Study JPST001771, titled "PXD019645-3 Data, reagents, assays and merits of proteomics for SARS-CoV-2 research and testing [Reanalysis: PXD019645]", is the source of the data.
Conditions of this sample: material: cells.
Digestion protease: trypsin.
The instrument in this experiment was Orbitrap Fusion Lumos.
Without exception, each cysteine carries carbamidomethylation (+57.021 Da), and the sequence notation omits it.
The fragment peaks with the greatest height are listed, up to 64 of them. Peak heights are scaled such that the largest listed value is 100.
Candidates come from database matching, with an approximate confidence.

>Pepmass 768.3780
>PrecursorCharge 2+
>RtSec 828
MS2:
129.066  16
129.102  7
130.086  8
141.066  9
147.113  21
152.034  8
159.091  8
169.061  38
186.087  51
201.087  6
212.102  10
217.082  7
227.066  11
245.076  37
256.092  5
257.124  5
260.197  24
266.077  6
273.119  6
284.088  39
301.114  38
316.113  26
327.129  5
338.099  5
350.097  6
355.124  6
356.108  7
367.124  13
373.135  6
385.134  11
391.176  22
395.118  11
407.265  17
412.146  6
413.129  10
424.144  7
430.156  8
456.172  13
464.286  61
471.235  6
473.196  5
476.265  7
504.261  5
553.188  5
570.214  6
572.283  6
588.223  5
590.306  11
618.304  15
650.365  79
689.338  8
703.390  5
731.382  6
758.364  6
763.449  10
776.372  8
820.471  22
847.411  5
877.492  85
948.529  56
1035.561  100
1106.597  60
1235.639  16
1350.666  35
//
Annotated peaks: 1035.56 y10 | 877.49 y8 | 650.37 y5 | 464.29 y4 | 1106.60 y11 | 948.53 y9 | 186.09 b2 | 284.09 b3-17 | 301.11 b3 | 169.06 b2-17 | 245.08 internal DE | 1350.67 y13 | 316.11 internal DEA | 260.20 y2 | 391.18 internal WGF | 820.47 y7 | 147.11 y1 | 407.27 y3 | 1235.64 y12 | 129.07 internal AG | 227.07 internal DE-18 | 413.13 b4-17 | 763.45 y6 | 430.16 b4 | 130.09 y1-17 | 159.09 Imm-W | 217.08 internal DE-28 | 129.10 y1-18 | 373.14 internal QDE | 412.15 b4-18 | 201.09 internal EA | 570.21 b6-18 | 355.12 internal QDE-18 | 273.12 a3 | 588.22 b6 | 504.26 internal IWGF
Match: GQDEASAGGIWGFIK (low, 50%); GQDEASAGGLWGFIK (low, 50%)
Leucine and isoleucine cannot be told apart here.